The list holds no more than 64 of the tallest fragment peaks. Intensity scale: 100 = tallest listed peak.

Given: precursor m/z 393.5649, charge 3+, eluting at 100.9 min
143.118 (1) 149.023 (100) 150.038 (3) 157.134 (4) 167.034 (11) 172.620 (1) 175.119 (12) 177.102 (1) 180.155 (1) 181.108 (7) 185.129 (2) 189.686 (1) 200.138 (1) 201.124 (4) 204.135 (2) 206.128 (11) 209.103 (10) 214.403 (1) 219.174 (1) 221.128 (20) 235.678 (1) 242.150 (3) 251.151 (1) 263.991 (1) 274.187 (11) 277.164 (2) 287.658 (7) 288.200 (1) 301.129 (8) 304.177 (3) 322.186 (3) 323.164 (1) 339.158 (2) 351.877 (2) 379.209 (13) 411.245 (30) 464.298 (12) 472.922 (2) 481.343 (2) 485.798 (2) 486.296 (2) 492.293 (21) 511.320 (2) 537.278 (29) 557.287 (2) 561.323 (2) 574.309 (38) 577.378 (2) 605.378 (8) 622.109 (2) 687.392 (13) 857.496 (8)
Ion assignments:
- 175.119: y1
- 274.187: y2
- 411.245: y3
- 206.128: y3(2+)
- 574.309: y4
- 287.658: y4(2+)
- 687.392: y5
- 857.496: y7
- 485.798: y8(2+)
- 209.103: b2
- 322.186: b3
- 379.209: b4
- 492.293: b5
- 605.378: b6
- 557.287: y4-17
- 304.177: b3-18
- 181.108: a2
- 464.298: a5
- 577.378: a6
- 157.134: AL-28 internal
- 185.129: AL internal
- 242.150: ALG internal
- 301.129: YH internal
Ranking:
* HALGLLYHVR, probability 0.99
Modifications: none; Chemical formula: C55H87N17O12; Calculated mass: 1177.6720 Da; Bond coverage: 8 of 9; Protein match: Coatomer subunit gamma-1 (COPG1, Q9Y678); Protein's organism: Homo sapiens; Measured neutral mass: 1177.673 Da

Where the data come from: Source organism: Homo sapiens. Sample conditions: strain: U2OS; material: whole cell lysate; method: SILAC (light vs heavy arginine), Q Exactive Top10 DDA. MS2 fragmentation method: HCD.